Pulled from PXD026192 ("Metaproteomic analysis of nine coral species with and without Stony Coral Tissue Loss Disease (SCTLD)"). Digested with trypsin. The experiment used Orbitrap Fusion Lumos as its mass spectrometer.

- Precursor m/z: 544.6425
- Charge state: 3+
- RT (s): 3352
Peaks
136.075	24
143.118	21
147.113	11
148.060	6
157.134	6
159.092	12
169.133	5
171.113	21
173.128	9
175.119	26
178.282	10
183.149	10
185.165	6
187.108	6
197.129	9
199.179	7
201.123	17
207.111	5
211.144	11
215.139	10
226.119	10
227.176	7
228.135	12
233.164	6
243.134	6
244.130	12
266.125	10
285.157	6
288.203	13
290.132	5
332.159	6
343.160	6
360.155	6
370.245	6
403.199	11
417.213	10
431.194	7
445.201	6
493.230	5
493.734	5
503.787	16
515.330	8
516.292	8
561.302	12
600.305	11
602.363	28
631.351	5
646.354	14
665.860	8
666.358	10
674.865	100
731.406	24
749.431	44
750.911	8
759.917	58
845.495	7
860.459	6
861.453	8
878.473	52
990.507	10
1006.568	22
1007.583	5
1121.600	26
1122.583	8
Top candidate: LGIGGLDKEFSNIIR
Confidence: almost certain, 99%
Modifications: none | Chemical formula: C73H122N20O22 | Precursor mass error: +0.9 ppm | Share of listed intensity explained: 65% | Stretches of unproven order: G5-L6, N12-I13
Identified fragments: a2 = 143.118; b2 = 171.113; y1 = 175.119; internal II-CO = 199.179; internal II = 227.176; internal NI = 228.135; internal DK = 244.130; internal GIGG = 285.157; y2 = 288.203; internal GGLD = 343.160; y8++ = 503.787; y4 = 515.330; y9++ = 561.302; y5 = 602.363; y11++ = 646.354; y12-H2O++ = 665.860; y12-NH3++ = 666.358; y12++ = 674.865; y13++ = 731.406; y6 = 749.431; y14-H2O++ = 750.911; y14++ = 759.917; y7-H2O = 860.459; y7-NH3 = 861.453; y7 = 878.473; y8 = 1006.568; y9 = 1121.600